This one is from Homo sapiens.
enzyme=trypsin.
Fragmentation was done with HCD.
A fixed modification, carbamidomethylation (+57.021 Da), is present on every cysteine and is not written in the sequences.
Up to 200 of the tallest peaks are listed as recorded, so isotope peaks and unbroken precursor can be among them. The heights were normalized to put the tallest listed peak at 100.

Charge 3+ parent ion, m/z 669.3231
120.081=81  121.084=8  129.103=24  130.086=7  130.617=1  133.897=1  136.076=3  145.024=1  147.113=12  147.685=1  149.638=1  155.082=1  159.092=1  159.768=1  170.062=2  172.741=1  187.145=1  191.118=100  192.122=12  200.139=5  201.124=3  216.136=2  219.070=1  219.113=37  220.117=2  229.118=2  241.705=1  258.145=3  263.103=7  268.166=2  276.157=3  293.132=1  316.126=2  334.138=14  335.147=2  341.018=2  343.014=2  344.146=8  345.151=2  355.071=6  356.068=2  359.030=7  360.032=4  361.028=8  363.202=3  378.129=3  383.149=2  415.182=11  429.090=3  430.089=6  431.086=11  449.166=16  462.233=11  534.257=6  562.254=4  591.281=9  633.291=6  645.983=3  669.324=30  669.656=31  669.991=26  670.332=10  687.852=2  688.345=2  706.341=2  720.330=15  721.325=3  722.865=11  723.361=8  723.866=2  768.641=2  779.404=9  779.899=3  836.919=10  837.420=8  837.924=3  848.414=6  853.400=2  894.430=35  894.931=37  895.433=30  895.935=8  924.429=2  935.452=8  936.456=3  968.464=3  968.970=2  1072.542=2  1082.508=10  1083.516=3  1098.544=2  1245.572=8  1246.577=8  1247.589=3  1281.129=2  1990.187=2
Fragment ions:
| m/z | ion |
|---|---|
| 147.113 | y1 +K |
| 276.157 | y2 +E |
| 462.233 | y3 +W |
| 591.281 | y4 +E |
| 720.330 | y5 +E |
| 848.414 | y6 +K |
| 935.452 | y7 +S |
| 1082.508 | y8 +F |
| 1245.572 | y9 +Y |
| 722.865 | y11(2+) +AK |
| 779.404 | y12(2+) +I |
| 836.919 | y13(2+) +D |
| 894.430 | y14(2+) +D |
| 219.113 | b2 +AF |
| 334.138 | b3 +D |
| 449.166 | b4 +D |
| 562.254 | b5 +I |
| 633.291 | b6 +A |
| 924.429 | b8 +KY |
| 129.103 | y1-H2O |
| 130.086 | y1-NH3 |
| 258.145 | y2-H2O |
| 316.126 | b3-H2O |
| 191.118 | a2 |
| 534.257 | a5 |
| 669.324 | p(3+) |
| 200.139 | internal AK |
| 201.124 | internal DI-CO |
| 216.136 | internal SK |
| 229.118 | internal DI |
| 263.103 | internal FD |
| 344.146 | internal DDI |
| 363.202 | internal AKY |
| 378.129 | internal FDD |
| 415.182 | internal DDIA |
| 120.081 | imm. F |
| 136.076 | imm. Y |
| 159.092 | imm. W |
| 121.084 | imm. F M+1 |
| 192.122 | a2 M+1 |
| 220.117 | b2 M+1 |
| 345.151 | internal DDI M+1 |
| 669.656 | p(3+) M+1 |
| 669.991 | p(3+) M+2 |
| 723.361 | y11(2+) M+1 |
| 723.866 | y11(2+) M+2 |
| 779.899 | y12(2+) M+1 |
| 837.420 | y13(2+) M+1 |
| 837.924 | y13(2+) M+2 |
| 894.931 | y14(2+) M+1 |
| 895.433 | y14(2+) M+2 |
| 895.935 | y14(2+) M+3 |
| 936.456 | y7 M+1 |
| 1083.516 | y8 M+1 |
| 1246.577 | y9 M+1 |
| 1247.589 | y9 M+2 |
Top hit: AFDDIAKYFSKEEWEK
Chance of being right: 95%
Next best: -
Modified residues: none
Chemical formula: C94H132N20O29
Calculated mass: 2004.9469 Da
Explained intensity: 86%
Bonds covered: 14 of 15
Measured neutral mass: 2004.947 Da